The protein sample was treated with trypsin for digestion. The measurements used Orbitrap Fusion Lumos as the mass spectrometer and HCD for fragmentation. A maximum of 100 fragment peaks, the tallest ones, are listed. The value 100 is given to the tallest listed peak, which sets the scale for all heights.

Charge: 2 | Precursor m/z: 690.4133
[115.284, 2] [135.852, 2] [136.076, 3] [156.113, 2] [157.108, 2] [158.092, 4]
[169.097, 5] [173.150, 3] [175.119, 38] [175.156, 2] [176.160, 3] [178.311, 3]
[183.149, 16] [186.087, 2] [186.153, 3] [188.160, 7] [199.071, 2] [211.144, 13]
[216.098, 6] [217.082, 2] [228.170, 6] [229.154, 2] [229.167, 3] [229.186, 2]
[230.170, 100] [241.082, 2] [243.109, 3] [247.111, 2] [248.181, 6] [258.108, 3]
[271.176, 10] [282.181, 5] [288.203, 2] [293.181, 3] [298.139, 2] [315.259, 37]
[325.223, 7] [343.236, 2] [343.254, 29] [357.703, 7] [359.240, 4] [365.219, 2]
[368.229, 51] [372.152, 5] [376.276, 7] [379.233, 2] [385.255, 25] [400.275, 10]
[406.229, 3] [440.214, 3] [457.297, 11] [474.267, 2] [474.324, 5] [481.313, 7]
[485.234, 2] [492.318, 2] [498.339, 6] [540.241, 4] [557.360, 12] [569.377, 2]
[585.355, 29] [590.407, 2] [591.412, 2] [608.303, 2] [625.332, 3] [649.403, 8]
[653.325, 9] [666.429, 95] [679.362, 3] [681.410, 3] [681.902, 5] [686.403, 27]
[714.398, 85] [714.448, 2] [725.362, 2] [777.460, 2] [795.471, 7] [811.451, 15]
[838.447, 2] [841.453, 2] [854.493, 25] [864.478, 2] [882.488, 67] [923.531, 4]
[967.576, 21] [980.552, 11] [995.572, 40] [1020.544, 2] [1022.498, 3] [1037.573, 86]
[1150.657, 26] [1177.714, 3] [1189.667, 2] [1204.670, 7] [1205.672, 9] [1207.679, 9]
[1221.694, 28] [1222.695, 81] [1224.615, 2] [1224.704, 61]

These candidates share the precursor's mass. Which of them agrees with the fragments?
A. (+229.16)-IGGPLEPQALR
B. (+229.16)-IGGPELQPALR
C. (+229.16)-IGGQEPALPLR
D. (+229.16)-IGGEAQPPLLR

C: (+229.16)-IGGQEPALPLR.

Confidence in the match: very high
Explained peaks: y1-H2O at 157.11, y1-NH3 at 158.09, int(PA) at 169.10, y1 at 175.12, int(LP-CO) at 183.15, int(GQ) at 186.09, int(LP) at 211.14, cleaved tag at 230.17, int(GGQ) at 243.11, int(QE) at 258.11, y2-NH3 at 271.18, int(PAL) at 282.18, y2 at 288.20, int(EPA) at 298.14, a1 at 315.26, b1 at 343.25, y3-NH3 at 368.23, int(GGQE) at 372.15, int(PALP) at 379.23, y3 at 385.26, b2 at 400.28, b3 at 457.30, y4-NH3 at 481.31, int(PALPL) at 492.32, y4 at 498.34, a4 at 557.36, y5 at 569.38, b4 at 585.36, y6-NH3 at 649.40, y6 at 666.43, parent-H2O^2 at 681.41, parent-NH3^2 at 681.90, a5 at 686.40, b5 at 714.40, y7-H2O at 777.46, y7 at 795.47, b6 at 811.45, a7 at 854.49, b7-H2O at 864.48, b7 at 882.49, y8 at 923.53, a8 at 967.58, y9 at 980.55, b8 at 995.57, y10-NH3 at 1020.54, y10 at 1037.57